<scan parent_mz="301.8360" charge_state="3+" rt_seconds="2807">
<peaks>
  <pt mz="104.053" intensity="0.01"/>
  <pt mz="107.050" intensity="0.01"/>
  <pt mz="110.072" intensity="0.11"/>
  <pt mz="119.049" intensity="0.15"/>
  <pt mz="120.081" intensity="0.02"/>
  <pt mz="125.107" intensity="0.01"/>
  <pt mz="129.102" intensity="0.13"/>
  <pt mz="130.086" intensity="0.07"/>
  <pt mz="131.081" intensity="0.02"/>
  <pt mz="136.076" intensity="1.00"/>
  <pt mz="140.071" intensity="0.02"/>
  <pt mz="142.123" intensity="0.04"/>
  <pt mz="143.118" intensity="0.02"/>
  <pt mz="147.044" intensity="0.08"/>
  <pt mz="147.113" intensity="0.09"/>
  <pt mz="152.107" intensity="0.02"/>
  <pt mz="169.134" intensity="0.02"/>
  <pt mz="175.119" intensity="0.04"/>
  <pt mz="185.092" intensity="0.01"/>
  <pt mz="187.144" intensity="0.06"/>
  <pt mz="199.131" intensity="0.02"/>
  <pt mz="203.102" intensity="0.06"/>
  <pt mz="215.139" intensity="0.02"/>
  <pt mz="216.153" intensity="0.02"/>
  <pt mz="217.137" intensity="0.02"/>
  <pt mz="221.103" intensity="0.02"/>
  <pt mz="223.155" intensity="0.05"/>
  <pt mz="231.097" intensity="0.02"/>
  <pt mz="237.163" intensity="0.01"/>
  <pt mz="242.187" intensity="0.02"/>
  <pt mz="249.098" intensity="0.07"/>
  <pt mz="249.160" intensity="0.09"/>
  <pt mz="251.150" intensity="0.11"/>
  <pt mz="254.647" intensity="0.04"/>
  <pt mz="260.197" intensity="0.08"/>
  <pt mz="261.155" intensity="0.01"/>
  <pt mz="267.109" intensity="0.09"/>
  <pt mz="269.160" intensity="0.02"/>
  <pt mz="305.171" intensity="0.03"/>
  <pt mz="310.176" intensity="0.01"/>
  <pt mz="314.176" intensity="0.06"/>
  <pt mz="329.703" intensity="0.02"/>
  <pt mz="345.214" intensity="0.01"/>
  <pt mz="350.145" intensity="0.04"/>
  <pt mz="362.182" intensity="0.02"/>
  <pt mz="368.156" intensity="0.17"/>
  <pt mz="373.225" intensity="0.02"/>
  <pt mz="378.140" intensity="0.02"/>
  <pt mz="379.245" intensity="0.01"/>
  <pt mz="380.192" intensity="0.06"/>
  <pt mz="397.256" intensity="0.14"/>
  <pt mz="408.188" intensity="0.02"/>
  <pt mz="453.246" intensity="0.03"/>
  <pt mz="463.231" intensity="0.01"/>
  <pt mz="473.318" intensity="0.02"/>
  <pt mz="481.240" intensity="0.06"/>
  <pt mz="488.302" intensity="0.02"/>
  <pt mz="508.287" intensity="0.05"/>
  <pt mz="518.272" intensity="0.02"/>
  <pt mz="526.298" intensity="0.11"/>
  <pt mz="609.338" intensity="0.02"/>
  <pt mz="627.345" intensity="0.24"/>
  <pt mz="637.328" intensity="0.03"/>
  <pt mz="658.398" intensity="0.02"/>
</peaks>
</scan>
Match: YLTEHLK
Est. probability: 0.99
Mass error: +0.0 ppm
Bonds covered: 5 of 6
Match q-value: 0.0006
Ion assignments:
imm(H): 110.072
y1-H2O: 129.102
y1-NH3: 130.086
imm(Y): 136.076
y1: 147.113
int LT-CO: 187.144
y3++: 199.131
int TE-CO: 203.102
int LT: 215.139
int HL-CO: 223.155
int TE: 231.097
y2-H2O: 242.187
int EH-H2O: 249.098
a2: 249.160
int HL: 251.150
y4-H2O++: 254.647
y2: 260.197
int EH: 267.109
y5-H2O++: 305.171
y5++: 314.176
int TEH-H2O: 350.145
int EHL-H2O: 362.182
int TEH: 368.156
y3-H2O: 379.245
int EHL: 380.192
y3: 397.256
int LTEH: 481.240
y4-H2O: 508.287
y4: 526.298
y5-H2O: 609.338
y5: 627.345

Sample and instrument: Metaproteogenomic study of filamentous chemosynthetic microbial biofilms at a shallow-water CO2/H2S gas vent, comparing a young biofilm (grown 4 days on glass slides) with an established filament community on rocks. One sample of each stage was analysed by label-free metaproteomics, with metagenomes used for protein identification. Proteins extracted in Laemmli buffer with DTT, sonication, 95 °C, then urea; SDS-PAGE in-gel tryptic digest; label-free nanoLC-MS/MS on C18 with Q Exactive HF, data-dependent top-20 HCD; X!Tandem search against metagenomes. Digestion was done with trypsin.